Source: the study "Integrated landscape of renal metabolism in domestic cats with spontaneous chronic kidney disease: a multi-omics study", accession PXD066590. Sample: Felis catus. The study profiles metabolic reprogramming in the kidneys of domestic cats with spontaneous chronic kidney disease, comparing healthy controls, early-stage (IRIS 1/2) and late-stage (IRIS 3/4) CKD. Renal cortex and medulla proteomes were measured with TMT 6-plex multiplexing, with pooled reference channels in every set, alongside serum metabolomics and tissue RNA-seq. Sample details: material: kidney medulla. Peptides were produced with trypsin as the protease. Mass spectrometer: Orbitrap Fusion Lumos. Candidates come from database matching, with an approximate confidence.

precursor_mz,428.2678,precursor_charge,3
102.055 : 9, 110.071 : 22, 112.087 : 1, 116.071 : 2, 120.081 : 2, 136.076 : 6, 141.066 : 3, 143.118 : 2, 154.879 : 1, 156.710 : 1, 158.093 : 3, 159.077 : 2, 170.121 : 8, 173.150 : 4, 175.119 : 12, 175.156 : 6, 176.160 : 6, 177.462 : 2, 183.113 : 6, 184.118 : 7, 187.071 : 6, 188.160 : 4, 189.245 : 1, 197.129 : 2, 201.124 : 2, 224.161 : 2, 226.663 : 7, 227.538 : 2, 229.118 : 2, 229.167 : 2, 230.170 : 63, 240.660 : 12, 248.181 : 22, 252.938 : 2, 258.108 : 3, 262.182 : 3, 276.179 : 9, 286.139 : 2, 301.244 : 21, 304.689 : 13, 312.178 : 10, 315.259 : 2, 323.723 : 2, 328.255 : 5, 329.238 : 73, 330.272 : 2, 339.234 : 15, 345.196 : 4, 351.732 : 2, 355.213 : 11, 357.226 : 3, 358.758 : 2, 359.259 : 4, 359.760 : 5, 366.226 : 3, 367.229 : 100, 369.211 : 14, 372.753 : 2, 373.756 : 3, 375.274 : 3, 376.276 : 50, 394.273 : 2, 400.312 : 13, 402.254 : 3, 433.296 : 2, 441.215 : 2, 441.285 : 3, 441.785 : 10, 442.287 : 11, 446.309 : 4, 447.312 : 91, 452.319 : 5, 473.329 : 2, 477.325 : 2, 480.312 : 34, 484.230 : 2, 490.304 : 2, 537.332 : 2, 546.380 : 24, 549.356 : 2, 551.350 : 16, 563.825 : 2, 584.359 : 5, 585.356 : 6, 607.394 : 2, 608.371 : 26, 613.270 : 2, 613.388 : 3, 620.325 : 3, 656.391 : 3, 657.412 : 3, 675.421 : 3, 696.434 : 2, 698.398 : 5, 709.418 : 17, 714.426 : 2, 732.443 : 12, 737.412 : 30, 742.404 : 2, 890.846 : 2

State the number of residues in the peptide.
Number of residues: 8.

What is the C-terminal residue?
K (lysine).

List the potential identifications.
(tmt)-HLAGEVAK(tmt) [secure]

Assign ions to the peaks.
376.276 -> y1 +K(tmt), 447.312 -> y2 +A, 224.161 -> y2(2+), 546.380 -> y3 +V, 675.421 -> y4 +E, 732.443 -> y5 +G, 367.229 -> b1 +(tmt)-H, 184.118 -> b1(2+), 480.312 -> b2 +L, 240.660 -> b2(2+), 551.350 -> b3 +A, 276.179 -> b3(2+), 608.371 -> b4 +G, 304.689 -> b4(2+), 737.412 -> b5 +E, 369.211 -> b5(2+), 657.412 -> y4-H2O, 339.234 -> a1, 452.319 -> a2, 709.418 -> a5, 159.077 -> int. GE-CO, 187.071 -> int. GE, 201.124 -> int. EV-CO, 229.118 -> int. EV, 258.108 -> int. AGE, 286.139 -> int. GEV, 102.055 -> imm. E, 110.071 -> imm. H, 230.170 -> whole tag

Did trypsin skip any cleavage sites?
Missed sites: 0.

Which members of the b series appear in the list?
b1, b2, b3, b4 and b5.

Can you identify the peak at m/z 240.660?
What appears at m/z 240.660 is b2(2+), namely the first 2 residues (HL), charge 2+.